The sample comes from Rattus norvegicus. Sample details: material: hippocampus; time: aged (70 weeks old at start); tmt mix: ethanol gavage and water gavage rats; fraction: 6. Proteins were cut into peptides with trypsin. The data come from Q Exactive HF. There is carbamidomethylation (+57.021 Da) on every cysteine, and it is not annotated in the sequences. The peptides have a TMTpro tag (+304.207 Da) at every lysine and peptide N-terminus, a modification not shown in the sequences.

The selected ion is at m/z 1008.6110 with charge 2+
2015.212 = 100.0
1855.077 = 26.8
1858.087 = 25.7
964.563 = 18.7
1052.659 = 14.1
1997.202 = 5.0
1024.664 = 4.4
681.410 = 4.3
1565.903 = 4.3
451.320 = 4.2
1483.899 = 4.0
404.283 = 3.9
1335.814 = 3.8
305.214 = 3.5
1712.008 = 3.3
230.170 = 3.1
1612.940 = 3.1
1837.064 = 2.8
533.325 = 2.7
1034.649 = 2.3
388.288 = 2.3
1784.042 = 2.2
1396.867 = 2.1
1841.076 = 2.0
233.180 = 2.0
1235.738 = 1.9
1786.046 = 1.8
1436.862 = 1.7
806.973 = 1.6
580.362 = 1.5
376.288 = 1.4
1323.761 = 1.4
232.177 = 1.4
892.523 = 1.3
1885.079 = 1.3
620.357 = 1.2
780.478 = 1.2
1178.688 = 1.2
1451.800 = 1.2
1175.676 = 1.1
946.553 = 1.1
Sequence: VESKPSVTEK [99%]
Theoretical neutral mass: 2015.2084 Da | Intensity explained: 31% | Protein match: Microtubule-associated protein 1B (Map1b, P15205) | Residues: 596-605 | Organism: Rattus norvegicus | Observed mass: 2015.207 Da
Annotated peaks: 305.214 -> intact tag, 376.288 -> a1, 404.283 -> b1, 451.320 -> y1, 533.325 -> b2, 580.362 -> y2, 620.357 -> b3, 681.410 -> y3, 780.478 -> y4, 806.973 -> y9 2+, 946.553 -> y6-H2O, 964.563 -> y6, 1024.664 -> a4, 1034.649 -> b4-H2O, 1052.659 -> b4, 1335.814 -> b7, 1396.867 -> y7, 1436.862 -> b8, 1483.899 -> y8, 1565.903 -> b9, 1612.940 -> y9